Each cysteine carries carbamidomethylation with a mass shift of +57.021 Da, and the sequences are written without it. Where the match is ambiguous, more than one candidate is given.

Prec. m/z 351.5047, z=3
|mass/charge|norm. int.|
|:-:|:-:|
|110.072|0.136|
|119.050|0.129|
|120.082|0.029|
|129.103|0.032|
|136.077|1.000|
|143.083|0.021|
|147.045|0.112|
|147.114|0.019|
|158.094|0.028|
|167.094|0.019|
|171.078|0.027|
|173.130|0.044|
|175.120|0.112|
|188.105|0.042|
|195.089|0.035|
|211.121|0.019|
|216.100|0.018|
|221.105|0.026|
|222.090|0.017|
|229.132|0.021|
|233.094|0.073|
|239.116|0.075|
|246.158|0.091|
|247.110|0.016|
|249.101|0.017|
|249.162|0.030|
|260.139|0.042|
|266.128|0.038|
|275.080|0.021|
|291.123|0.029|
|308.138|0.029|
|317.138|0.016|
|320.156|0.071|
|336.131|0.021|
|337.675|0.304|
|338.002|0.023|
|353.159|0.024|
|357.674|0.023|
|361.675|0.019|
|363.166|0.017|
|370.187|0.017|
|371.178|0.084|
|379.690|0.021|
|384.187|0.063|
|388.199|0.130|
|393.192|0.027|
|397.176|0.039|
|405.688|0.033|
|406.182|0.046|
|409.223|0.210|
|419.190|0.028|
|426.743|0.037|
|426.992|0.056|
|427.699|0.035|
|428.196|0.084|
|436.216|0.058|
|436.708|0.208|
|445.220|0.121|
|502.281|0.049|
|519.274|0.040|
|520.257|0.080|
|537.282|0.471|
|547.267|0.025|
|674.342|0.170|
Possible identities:
1) YNTHQYAR - very strong
Monoisotopic mass: 1051.4835 Da; Share of listed intensity explained: 69%; Backbone bonds with an ion: 7 of 7; Taxon: Homo sapiens; Observed mass: 1051.492 Da
Annotated peaks: imm H (110.072), imm Y (136.077), y1-NH3 (158.094), y1 (175.120), int NT-CO (188.105), int TH-CO (211.121), int NT (216.100), int TH-H2O (221.105), y2-NH3 (229.132), int TH (239.116), y2 (246.158), int HQ (266.128), y5(2+) (337.675), int NTH (353.159), int QYA (363.166), y6-NH3(2+) (379.690), y6(2+) (388.199), y3 (409.223), y7-H2O(2+) (436.216), y7-NH3(2+) (436.708), y7(2+) (445.220), y4-H2O (519.274), y4-NH3 (520.257), y4 (537.282), y5 (674.342)

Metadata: Species: Homo sapiens. Spectra were acquired by HCD fragmentation.